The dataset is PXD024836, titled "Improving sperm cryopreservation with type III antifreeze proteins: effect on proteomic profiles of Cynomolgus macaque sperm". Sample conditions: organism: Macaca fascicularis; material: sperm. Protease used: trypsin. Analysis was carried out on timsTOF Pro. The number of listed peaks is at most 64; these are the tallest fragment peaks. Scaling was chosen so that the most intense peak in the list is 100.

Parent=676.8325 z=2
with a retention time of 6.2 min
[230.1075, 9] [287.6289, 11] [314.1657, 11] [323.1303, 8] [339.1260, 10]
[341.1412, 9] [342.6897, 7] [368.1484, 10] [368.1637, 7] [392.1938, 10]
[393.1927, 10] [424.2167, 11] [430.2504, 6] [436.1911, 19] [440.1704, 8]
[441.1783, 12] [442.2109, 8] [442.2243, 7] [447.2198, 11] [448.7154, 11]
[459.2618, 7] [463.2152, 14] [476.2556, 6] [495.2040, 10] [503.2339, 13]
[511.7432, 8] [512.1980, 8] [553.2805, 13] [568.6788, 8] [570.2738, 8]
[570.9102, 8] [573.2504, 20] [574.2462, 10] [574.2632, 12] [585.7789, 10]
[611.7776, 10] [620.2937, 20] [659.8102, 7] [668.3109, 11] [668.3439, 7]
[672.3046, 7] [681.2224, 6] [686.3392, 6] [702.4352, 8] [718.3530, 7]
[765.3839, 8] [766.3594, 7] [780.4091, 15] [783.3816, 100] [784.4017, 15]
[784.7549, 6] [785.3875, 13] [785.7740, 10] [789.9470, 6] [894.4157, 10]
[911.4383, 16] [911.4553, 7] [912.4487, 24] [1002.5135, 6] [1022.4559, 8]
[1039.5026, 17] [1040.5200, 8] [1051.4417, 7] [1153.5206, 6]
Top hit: LAEQQPIHTC[Carbamidomethyl]R
Certainty: 99%
Mods: carbamidomethylation on C10
Molecular formula: C56H93N19O18S
Theoretical neutral mass: 1351.6667 Da
Precursor error: -12.0 ppm
Bond coverage: 7 of 10
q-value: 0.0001
Precursor neutral mass: 1351.650 Da
Peak annotations:
314.1657	b3
392.1938	y6++
424.2167	b4-H2O
436.1911	y3
442.2243	b4
447.2198	y7-H2O++
476.2556	internal QPIH
511.7432	y8-NH3++
570.2738	b5
573.2504	y4
611.7776	y10-NH3++
620.2937	y10++
668.3109	prec-NH3++
686.3392	y5
765.3839	y6-H2O
766.3594	y6-NH3
780.4091	b7
783.3816	y6
894.4157	y7-NH3
911.4553	y7
1022.4559	y8-NH3
1039.5026	y8